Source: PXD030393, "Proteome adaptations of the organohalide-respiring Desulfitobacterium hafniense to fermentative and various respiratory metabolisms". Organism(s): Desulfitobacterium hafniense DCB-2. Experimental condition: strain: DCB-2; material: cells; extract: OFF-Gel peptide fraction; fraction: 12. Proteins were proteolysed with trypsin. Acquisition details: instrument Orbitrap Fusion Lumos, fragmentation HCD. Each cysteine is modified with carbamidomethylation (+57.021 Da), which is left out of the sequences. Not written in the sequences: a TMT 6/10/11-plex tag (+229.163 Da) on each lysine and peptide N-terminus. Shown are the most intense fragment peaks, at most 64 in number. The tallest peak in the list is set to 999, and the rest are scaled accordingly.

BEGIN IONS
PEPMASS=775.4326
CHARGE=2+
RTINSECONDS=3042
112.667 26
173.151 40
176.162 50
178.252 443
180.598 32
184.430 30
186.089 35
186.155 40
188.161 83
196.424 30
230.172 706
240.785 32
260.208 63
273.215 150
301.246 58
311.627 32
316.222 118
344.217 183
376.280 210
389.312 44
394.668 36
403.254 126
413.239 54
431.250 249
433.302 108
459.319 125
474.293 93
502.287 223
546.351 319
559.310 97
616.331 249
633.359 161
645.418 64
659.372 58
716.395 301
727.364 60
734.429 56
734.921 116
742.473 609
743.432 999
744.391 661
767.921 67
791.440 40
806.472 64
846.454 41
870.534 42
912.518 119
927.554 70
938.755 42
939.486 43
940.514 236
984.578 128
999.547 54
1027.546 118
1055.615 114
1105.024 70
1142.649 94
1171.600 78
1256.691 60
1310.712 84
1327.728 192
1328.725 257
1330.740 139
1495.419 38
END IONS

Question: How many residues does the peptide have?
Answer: Residues: 11.

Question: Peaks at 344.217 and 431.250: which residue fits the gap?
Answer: Between the peaks lies a gap of 87.033, matching serine (S), for which the residue mass is 87.032.

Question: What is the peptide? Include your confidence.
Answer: NSAGGQPVSM(ox)K
Estimated confidence: 0.99

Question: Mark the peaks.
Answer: [(376.280, "y1"), (806.472, "y5"), (344.217, "b1"), (431.250, "b2"), (502.287, "b3"), (559.310, "b4"), (616.331, "b5"), (744.391, "b6"), (940.514, "b8"), (1027.546, "b9"), (459.319, "y2-CH4SO"), (546.351, "y3-CH4SO"), (645.418, "y4-CH4SO"), (742.473, "y5-CH4SO"), (870.534, "y6-CH4SO"), (927.554, "y7-CH4SO"), (984.578, "y8-CH4SO"), (1055.615, "y9-CH4SO"), (1142.649, "y10-CH4SO"), (413.239, "b2-H2O"), (727.364, "b6-NH3"), (316.222, "a1"), (403.254, "a2"), (474.293, "a3"), (716.395, "a6"), (912.518, "a8"), (999.547, "a9"), (743.432, "precursor-CH4SO²⁺"), (186.089, "internal AGG"), (230.172, "whole tag")]

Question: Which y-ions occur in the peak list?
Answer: y1 and y5.

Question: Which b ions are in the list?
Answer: b1, b2, b3, b4, b5, b6, b8 and b9.

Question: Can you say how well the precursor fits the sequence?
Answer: Using the theoretical m/z of 775.4241, one obtains an error of +11.0 ppm.

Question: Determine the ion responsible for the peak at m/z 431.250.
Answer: The m/z 431.250 peak is b2, meaning the first 2 residues (NS), charge 1+.